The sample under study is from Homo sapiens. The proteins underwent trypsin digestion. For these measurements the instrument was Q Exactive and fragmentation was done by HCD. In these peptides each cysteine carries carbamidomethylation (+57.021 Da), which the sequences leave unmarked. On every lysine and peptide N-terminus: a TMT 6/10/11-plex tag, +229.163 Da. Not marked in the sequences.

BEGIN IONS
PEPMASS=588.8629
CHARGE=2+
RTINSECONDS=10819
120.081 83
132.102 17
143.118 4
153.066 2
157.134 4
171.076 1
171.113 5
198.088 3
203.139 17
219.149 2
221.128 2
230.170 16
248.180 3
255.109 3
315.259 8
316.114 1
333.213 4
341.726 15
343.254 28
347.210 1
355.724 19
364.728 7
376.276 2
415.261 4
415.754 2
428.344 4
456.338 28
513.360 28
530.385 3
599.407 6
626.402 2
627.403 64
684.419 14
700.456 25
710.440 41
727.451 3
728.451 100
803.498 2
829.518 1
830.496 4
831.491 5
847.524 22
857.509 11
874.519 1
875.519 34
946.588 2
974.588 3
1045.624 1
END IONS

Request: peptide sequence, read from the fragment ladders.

Neutral mass 1175.711 Da (precursor m/z 588.8629, 2+).

b series, N-terminal end first, starting from the mass of a proton (1.007):
b1 343.254: +342.247 = L/I with the terminal +229.16
b2 456.338: +113.084 = L/I
b3 513.360: +57.022 = G
b4 627.403: +114.043 = N
b5 728.451: +101.048 = T
b6 875.519: +147.068 = F
b7 974.588: +99.069 = V
b8 1045.624: +71.036 = A
The gap from the last b ion to the whole peptide (MH+, less water) is 113.08, which corresponds to L/I

The assignment is LLGNTFVAL, and calculation gives its mass as 1175.712 Da. The masses do not tell L from I, so that choice is not read from the ladders.

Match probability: 99%
Explained peaks:
728.451,b5
120.081,immonium F
627.403,b4
710.440,b5-H2O
875.519,b6
343.254,b1
456.338,b2
513.360,b3
700.456,a5
847.524,a6
132.102,y1
203.139,y2
230.170,tag ion
857.509,b6-H2O
315.259,a1
599.407,a4
171.113,int(LG)
143.118,int(LG-CO)
428.344,a2
974.588,b7
946.588,a7
1045.624,b8